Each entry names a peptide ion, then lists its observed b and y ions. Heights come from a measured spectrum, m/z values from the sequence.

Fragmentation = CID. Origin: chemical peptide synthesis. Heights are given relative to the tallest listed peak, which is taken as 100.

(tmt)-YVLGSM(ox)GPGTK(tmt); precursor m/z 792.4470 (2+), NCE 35
376.276/40 [y1+]  393.234/63 [b1+]  418.231/3 [y6++]  477.323/17 [y2+]  492.302/100 [b2+]
534.345/13 [y3+]  546.800/7 [y9++]  605.386/93 [b3+]  631.398/50 [y4+]  662.407/60 [b4+]
688.419/73 [y5+]  749.440/70 [b5+]  835.455/13 [y6+]  896.475/30 [b6+]  922.487/17 [y7+]
953.496/20 [b7+]  979.508/57 [y8+]  1092.592/60 [y9+]  1191.661/23 [y10+]  1208.618/13 [b10+]

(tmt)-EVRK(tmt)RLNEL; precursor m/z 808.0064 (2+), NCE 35
359.213/4 [b1+]  458.281/1 [b2+]  564.374/11 [b5++]  579.369/1 [y7++]  614.382/4 [b3+]
620.916/12 [b6++]  628.904/50 [y8++]  644.373/3 [y5+]  677.938/29 [b7++]  742.459/100 [b8++]
971.640/1 [b4+]  1001.630/6 [y6+]  1256.800/3 [y8+]

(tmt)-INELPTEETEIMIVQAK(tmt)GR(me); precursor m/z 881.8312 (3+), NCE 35
337.729/2 [y4++]  343.254/13 [b1+]  401.758/2 [y5++]  451.293/5 [y6++]  457.297/15 [b2+]
507.835/5 [y7++]  573.355/6 [y8++]  586.340/54 [b3+]  603.414/9 [y3+]  629.897/16 [y9++]
674.451/14 [y4+]  694.418/12 [y10++]  699.424/100 [b4+]  744.942/7 [y11++]  796.477/4 [b5+]
802.510/20 [y5+]  809.463/16 [y12++]  873.985/14 [y13++]  897.524/6 [b6+]  901.578/26 [y6+]
924.509/2 [y14++]  973.035/59 [y15++]  1014.662/17 [y7+]  1026.567/12 [b7+]  1029.577/35 [y16++]
1094.098/2 [y17++]  1145.703/21 [y8+]  1151.120/4 [y18++]  1155.609/11 [b8+]  1199.669/6 [b17++]
1228.180/4 [b18++]  1256.657/2 [b9+]  1258.787/9 [y9+]  1385.700/10 [b10+]  1387.829/10 [y10+]
1488.877/2 [y11+]  1498.784/2 [b11+]  1945.063/1 [y15+]

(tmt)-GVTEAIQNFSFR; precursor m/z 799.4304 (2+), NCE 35
287.192/19 [b1+]  322.187/4 [y2+]  386.260/29 [b2+]  409.219/7 [y3+]  487.308/17 [b3+]
556.288/12 [y4+]  606.804/1 [y10++]  616.350/71 [b4+]  670.331/16 [y5+]  687.387/100 [b5+]
800.472/3 [b6+]  911.473/23 [y7+]  928.530/36 [b7+]  982.510/61 [y8+]  1042.573/23 [b8+]
1111.553/23 [y9+]  1189.641/21 [b9+]  1212.601/61 [y10+]  1276.673/14 [b10+]  1311.669/11 [y11+]
1423.742/11 [b11+]

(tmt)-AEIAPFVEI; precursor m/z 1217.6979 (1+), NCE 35
430.250/31 [b2+]  543.334/37 [b3+]  604.334/3 [y5+]  614.371/100 [b4+]  675.371/3 [y6+]
711.424/8 [b5+]  788.455/2 [y7+]  858.492/29 [b6+]  917.498/3 [y8+]  957.561/69 [b7+]
1086.603/84 [b8+]

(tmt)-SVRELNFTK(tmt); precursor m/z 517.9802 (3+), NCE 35
188.642/4 [y1++]  286.690/25 [b3++]  317.202/7 [b1+]  351.211/21 [b4++]  376.276/79 [y1+]
407.753/14 [b5++]  416.271/36 [b2+]  464.774/25 [b6++]  477.323/100 [y2+]  538.309/7 [b7++]
572.372/7 [b3+]  588.832/21 [b8++]  618.369/11 [y8++]  624.392/75 [y3+]  701.414/4 [b4+]
738.435/29 [y4+]  851.519/14 [y5+]  928.541/4 [b6+]  980.561/7 [y6+]